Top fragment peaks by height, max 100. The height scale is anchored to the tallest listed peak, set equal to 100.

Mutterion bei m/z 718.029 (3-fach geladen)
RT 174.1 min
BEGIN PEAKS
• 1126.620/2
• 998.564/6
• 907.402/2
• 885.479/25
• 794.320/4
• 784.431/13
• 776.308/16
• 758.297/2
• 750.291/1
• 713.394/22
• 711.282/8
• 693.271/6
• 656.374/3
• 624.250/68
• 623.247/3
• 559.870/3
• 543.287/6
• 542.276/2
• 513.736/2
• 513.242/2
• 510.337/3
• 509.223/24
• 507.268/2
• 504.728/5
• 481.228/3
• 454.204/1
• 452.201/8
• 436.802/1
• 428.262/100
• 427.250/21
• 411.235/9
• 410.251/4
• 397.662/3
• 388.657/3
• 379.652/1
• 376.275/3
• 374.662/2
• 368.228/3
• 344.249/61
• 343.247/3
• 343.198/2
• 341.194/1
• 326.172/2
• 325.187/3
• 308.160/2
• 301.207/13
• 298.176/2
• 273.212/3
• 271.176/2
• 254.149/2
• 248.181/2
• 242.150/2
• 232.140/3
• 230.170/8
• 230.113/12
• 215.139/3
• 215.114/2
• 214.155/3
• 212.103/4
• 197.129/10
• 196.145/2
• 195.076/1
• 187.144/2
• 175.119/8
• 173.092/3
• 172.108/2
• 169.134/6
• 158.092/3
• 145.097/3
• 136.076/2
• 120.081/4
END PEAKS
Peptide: [TMT6plex]-AC[Trioxidation]GDSTLTQITAGLDPVGR
P(correct): 0.90
Other candidates: -
Mods: a TMT 6/10/11-plex tag on the N-terminus and trioxidation on C2; Formula: C85[13C]4H151N24[15N]O34S; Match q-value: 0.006; Taxon: Homo sapiens; Order not fixed by the main ion series: T6-T8, P16-V17
Peak assignments:
* 145.097 = TA-28 internal
* 158.092 = y1-17
* 169.134 = PV-28 internal
* 173.092 = TA internal
* 175.119 = y1
* 187.144 = TL-28 internal
* 197.129 = PV internal
* 212.103 = TQ-18 internal
* 214.155 = QI-28 internal
* 215.114 = y2-17
* 215.139 = TL internal
* 230.113 = TQ internal
* 230.170 = intact tag
* 232.140 = y2
* 242.150 = QI internal
* 254.149 = PVG internal
* 273.212 = a1
* 301.207 = b1
* 325.187 = LTQ-18 internal
* 326.172 = LDP internal
* 343.198 = LTQ internal
* 410.251 = y4-18
* 411.235 = y4-17
* 428.262 = y4
* 452.201 = b2
* 481.228 = a3
* 509.223 = b3
* 543.287 = y5
* 624.250 = b4
* 656.374 = y6
* 693.271 = b5-18
* 711.282 = b5
* 713.394 = y7
* 784.431 = y8
* 794.320 = b6-18
* 885.479 = y9
* 907.402 = b7-18
* 998.564 = y10
* 1126.620 = y11

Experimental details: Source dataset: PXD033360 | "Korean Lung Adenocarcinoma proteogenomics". The material is from Homo sapiens. Sample conditions: material: lung tissue; clinical group: never-smoker lung adenocarcinoma without EGFR or ALK alteration; extract: tryptic peptides, high-pH reversed-phase fraction, global proteome; fraction: 7. Proteins were proteolysed with trypsin. Fragment spectra were generated by HCD and measured on Q Exactive.